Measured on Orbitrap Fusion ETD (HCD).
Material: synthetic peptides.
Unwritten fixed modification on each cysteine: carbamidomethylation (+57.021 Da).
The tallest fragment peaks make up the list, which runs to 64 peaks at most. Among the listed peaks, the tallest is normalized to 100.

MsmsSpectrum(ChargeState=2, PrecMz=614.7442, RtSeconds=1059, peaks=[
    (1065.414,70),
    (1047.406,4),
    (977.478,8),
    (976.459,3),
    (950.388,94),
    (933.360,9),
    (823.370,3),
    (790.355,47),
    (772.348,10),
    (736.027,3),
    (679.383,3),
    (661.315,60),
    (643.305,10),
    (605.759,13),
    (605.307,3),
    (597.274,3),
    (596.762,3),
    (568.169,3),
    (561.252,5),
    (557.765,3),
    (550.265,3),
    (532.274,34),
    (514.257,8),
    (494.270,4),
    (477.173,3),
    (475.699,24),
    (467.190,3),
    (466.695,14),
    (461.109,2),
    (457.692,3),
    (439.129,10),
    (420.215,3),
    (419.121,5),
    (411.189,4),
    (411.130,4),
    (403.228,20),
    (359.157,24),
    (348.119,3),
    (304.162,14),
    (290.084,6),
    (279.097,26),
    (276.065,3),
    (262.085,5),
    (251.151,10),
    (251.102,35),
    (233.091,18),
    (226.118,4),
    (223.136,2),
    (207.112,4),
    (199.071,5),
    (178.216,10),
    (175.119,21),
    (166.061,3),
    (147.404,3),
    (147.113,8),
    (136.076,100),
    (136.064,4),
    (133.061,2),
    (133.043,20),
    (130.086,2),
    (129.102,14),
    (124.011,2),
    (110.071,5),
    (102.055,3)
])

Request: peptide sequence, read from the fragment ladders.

Converting the precursor at m/z 614.7442 (2+) to neutral mass gives 1227.474 Da.

Series: y; read from: C-terminus; start: water plus a proton (19.018):
y1 175.119: +156.101 = R
y2 304.162: +129.043 = E
y3 403.228: +99.066 = V
y4 532.274: +129.046 = E
y5 661.315: +129.041 = E
y6 790.355: +129.040 = E
y7 950.388: +160.033 = C(+57.02)
y8 1065.414: +115.026 = D
How far from the last y ion to MH+? 163.07 = Y

The b series is read from the N-terminus and starts from a proton (1.007):
b2 279.097: +278.090 = a mass that would fit D + Y, or F + M, or M + M(+15.99)
b3 439.129: +160.032 = C(+57.02)
b4 568.169: +129.040 = E

The peptide matched here is YDCEEEVER; its mass is calculated as 1227.471 Da.

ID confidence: firm, 99%
Interpreted peaks:
- 175.119: y(1)
- 304.162: y(2)
- 403.228: y(3)
- 532.274: y(4)
- 661.315: y(5)
- 790.355: y(6)
- 950.388: y(7)
- 475.699: y(7)++
- 1065.414: y(8)
- 279.097: b(2)
- 439.129: b(3)
- 568.169: b(4)
- 514.257: y(4)-H2O
- 643.305: y(5)-H2O
- 772.348: y(6)-H2O
- 933.360: y(7)-NH3
- 466.695: y(7)-H2O++
- 1047.406: y(8)-H2O
- 251.102: a(2)
- 411.130: a(3)
- 262.085: int(CE-CO)
- 276.065: int(DC)
- 290.084: int(CE)
- 419.121: int(CEE)
- 102.055: imm. E
- 133.043: imm. C(cam)
- 136.076: imm. Y
- 467.190: y(7)-H2O++ isotope